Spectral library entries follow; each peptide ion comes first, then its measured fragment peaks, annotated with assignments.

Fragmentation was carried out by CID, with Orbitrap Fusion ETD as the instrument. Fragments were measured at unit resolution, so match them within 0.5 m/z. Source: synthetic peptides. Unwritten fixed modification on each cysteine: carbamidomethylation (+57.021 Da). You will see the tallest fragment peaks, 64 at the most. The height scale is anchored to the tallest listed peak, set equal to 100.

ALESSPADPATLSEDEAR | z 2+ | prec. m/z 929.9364
<pre>
    330.1 / 4
    371.1 / 4
    401.2 / 4 b4
    470.2 / 7 b5-H2O
    488.2 / 14 b5
    490.3 / 4 y4
    619.3 / 13 y5
    620.4 / 4 y5 iso1
    638.3 / 5 b7-H2O
    656.3 / 5 b7
    686.4 / 20 y13(2+)
    706.3 / 34 y6
    707.3 / 4 y6 iso1
    729.9 / 30 y14(2+)
    735.3 / 3
    753.4 / 10 b8-H2O
    771.3 / 33 b8
    772.3 / 5 b8 iso1
    794.5 / 9
    795.4 / 6
    800.6 / 5
    801.5 / 4
    819.4 / 15 y7
    830.5 / 4
    831.3 / 24
    832.3 / 9
    836.3 / 3
    851.0 / 14
    865.5 / 3
    885.4 / 3 y17-H2O(2+)
    886.3 / 3
    894.4 / 3 y17(2+)
    897.7 / 7
    898.5 / 4
    901.6 / 7
    911.5 / 17
    912.4 / 14
    920.7 / 38 precursor-H2O(2+)
    921.5 / 6
    946.3 / 4
    1027.4 / 11
    1028.4 / 6
    1040.5 / 8 b11
    1070.5 / 4 y10-H2O
    1083.4 / 9
    1084.4 / 4
    1088.5 / 100 y10
    1089.5 / 22 y10 iso1
    1135.5 / 8 b12-H2O
    1153.6 / 15 b12
    1154.5 / 8 b12 iso1
    1203.5 / 22 y11
    1204.5 / 5 y11 iso1
    1239.6 / 4
    1240.5 / 6 b13
    1255.5 / 4
    1256.4 / 5
    1274.5 / 6 y12
    1371.6 / 89 y13
    1372.6 / 21 y13 iso1
    1458.6 / 26 y14
    1459.6 / 7 y14 iso1
    1587.6 / 4
    1684.7 / 3 b17
</pre>
Conf.: 0.99

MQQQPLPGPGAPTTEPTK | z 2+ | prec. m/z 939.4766
<pre>
    345.2 / 5 y3
    388.1 / 3 b3
    405.3 / 3
    450.3 / 2
    470.3 / 3
    481.1 / 2
    499.1 / 2 b4-NH3
    516.2 / 12 b4
    517.2 / 1 b4 iso1
    561.2 / 1
    564.1 / 1
    575.3 / 2 y5
    576.8 / 4 y12(2+)
    578.3 / 2
    581.3 / 2
    584.4 / 1
    615.4 / 2
    682.0 / 3 y14(2+)
    691.1 / 1
    692.2 / 1
    698.3 / 2 a6
    708.3 / 4 b6-H2O
    709.3 / 8 b6-NH3
    726.3 / 32 b6
    727.3 / 5 b6 iso1
    737.0 / 2 y15-H2O(2+)
    746.0 / 5 y15(2+)
    773.4 / 18 y7
    774.4 / 2 y7 iso1
    795.5 / 3 a7
    801.2 / 7
    809.9 / 7 y16(2+)
    810.5 / 1
    823.3 / 2
    844.3 / 2 y8
    864.3 / 2
    880.4 / 4 b8
    895.3 / 1
    907.2 / 2
    921.6 / 8
    922.5 / 2
    930.6 / 7 precursor-H2O(2+)
    998.4 / 9 y10
    999.5 / 1 y10 iso1
    1034.5 / 1
    1055.6 / 4 y11
    1056.5 / 1 y11 iso1
    1105.5 / 15 b11
    1106.5 / 3 b11 iso1
    1134.6 / 2 y12-H2O
    1152.5 / 100 y12
    1153.6 / 21 y12 iso1
    1154.6 / 1
    1265.6 / 2 y13
    1303.5 / 2
    1362.6 / 69 y14
    1363.6 / 14 y14 iso1
    1365.2 / 2
    1404.7 / 2
    1473.7 / 2 y15-NH3
    1490.9 / 3 y15
    1516.6 / 1
    1533.7 / 12 b15
    1534.6 / 4 b15 iso1
</pre>
Conf.: 0.99

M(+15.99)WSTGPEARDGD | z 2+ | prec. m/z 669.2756
<pre>
    306.1 / 10 y3 or a2
    334.1 / 15 b2
    440.2 / 9
    462.2 / 9 y4
    507.3 / 7
    514.2 / 7
    522.2 / 9 b4
    523.3 / 10
    533.3 / 8 y5
    555.4 / 8
    564.4 / 9
    569.1 / 12
    570.2 / 10
    576.4 / 9
    580.2 / 9
    583.4 / 13
    587.4 / 9
    594.4 / 22
    596.4 / 11
    597.3 / 8
    598.4 / 8
    602.6 / 11
    603.8 / 8
    605.2 / 21
    606.2 / 11
    613.0 / 11
    621.0 / 8
    625.1 / 18
    626.3 / 12
    633.4 / 15
    634.3 / 15
    637.1 / 26
    637.8 / 26
    638.6 / 10
    639.4 / 10
    641.2 / 18
    642.1 / 22
    642.9 / 14
    646.5 / 10
    647.5 / 20
    648.4 / 11
    650.5 / 10
    651.3 / 100
    652.2 / 71
    653.3 / 9
    654.2 / 7
    657.6 / 33
    658.3 / 9 b6-H2O
    659.5 / 12
    660.5 / 81 precursor-H2O(2+)
    661.3 / 39
    663.4 / 10
    759.3 / 12 y7
    760.3 / 8
    816.3 / 18 y8
    817.3 / 13
    824.7 / 7
    868.0 / 8
    875.4 / 7
    876.4 / 7
    917.4 / 17 y9
    918.4 / 8 y9 iso1
    1004.3 / 16 y10
    1005.4 / 13
</pre>
Conf.: 0.95